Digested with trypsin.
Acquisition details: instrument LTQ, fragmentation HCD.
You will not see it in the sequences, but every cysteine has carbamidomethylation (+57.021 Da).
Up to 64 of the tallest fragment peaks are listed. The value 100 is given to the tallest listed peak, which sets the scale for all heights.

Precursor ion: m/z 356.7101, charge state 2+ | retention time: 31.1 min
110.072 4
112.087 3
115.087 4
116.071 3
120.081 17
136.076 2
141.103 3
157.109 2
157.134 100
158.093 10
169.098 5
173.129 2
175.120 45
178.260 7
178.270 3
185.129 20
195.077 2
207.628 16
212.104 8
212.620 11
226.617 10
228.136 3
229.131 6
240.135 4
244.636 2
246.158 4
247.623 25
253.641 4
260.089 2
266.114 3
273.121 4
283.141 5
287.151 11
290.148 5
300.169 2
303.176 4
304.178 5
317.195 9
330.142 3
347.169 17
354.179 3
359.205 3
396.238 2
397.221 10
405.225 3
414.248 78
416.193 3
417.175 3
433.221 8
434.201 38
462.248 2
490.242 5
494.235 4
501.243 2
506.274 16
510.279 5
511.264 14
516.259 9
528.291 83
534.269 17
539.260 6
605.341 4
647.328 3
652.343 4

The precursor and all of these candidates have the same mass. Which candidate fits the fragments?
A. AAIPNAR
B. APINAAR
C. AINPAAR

The answer is C. Number of matched b and y ions: 3 for A, 4 for B and 7 for C.

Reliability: 99%
Peak annotations:
- 175.120: y1 +R
- 246.158: y2 +A
- 317.195: y3 +A
- 414.248: y4 +P
- 207.628: y4 2+
- 528.291: y5 +N
- 185.129: b2 +AI
- 157.109: y1-H2O
- 158.093: y1-NH3
- 229.131: y2-NH3
- 300.169: y3-NH3
- 396.238: y4-H2O
- 397.221: y4-NH3
- 511.264: y5-NH3
- 157.134: a2
- 141.103: internal-PA-CO
- 169.098: internal-PA
- 212.104: internal-NP
- 228.136: internal-IN
- 240.135: internal-PAA
- 283.141: internal-NPA
- 354.179: internal-NPAA
- 112.087: Imm-R-NH3